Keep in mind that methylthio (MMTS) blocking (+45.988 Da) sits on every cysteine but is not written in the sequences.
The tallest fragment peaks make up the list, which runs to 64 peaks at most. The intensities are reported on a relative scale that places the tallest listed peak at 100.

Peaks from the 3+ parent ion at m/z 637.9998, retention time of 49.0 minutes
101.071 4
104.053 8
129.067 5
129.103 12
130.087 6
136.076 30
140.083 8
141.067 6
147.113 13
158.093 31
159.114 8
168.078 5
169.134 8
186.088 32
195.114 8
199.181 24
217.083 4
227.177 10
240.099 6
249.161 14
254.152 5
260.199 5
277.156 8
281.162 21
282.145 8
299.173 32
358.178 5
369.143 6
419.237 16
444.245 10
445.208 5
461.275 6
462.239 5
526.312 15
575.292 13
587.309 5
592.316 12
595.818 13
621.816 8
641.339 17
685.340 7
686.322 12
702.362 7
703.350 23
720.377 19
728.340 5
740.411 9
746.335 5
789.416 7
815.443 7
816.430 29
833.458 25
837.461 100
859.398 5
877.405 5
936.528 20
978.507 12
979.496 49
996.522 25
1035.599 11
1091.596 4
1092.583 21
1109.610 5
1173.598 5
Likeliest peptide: LLDTDTSMVVPVDTHIR - probable
Chemical formula: C82H138N22O28S | Precursor error: +0.2 ppm | Backbone bonds with an ion: 7 of 16 | From protein: Cytochrome c oxidase subunit 2 (COX2, P00410) | Protein positions: 160-176 | Protein's organism: Saccharomyces cerevisiae
Interpreted peaks:
104.053,Imm-M
158.093,y1-NH3+
199.181,a2+
227.177,b2+
419.237,y7++
526.312,y4+
641.339,y5+
740.411,y6+
837.461,y7+
859.398,b8-H2O+
877.405,b8+
936.528,y8+
1035.599,y9+

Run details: The origin of the sample is Saccharomyces cerevisiae. Recorded for this sample: material: mitochondria; method: Orbitrap Exploris 480, DDA positive mode. Digested with trypsin.